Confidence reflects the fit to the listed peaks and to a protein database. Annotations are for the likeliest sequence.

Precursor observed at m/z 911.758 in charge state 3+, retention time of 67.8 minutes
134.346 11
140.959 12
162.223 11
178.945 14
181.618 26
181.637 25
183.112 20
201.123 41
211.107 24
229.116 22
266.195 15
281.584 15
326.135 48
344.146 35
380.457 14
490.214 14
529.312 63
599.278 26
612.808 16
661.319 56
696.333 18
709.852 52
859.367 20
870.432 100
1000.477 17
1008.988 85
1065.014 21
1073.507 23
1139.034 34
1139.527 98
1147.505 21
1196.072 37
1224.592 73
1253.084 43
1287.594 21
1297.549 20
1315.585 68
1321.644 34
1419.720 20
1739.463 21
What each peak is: y5 529.312; y8 +PED 870.432; y11 +PQE 1224.592; y12 +P 1321.644; y12^2+ 661.319; y13^2+ +P 709.852; y18^2+ 1008.988; y19^2+ +E 1073.507; y20^2+ +M 1139.034; y22^2+ +DI 1253.084; b2 +EV 229.116; b3 +D 344.146; b11 1315.585; y18-NH3^2+ 1000.477; b2-H2O 211.107; b3-H2O 326.135; a2 201.123; a11 1287.594; int. PSREE 599.278; int. PSREEP 696.333
Leading candidate: EVDIMEPSREEPPPQEPEDVGPTR
Estimated confidence: 90%
Molecular formula: C115H181N31O44S | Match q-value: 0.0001 | Residues the ladder does not order: E1-V2, P7-E11, P14-E16, P17-D19, V20-R24

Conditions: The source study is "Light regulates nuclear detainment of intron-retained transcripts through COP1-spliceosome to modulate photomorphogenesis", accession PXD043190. The biological material was derived from Arabidopsis thaliana. Conditions of this sample: genotype: DCS1 overexpression (YFP tag); treatment: immunoprecipitation bait DCS1 (YFP tag). The enzyme used for digestion was trypsin. Recorded with HCD fragmentation (instrument: Orbitrap Fusion).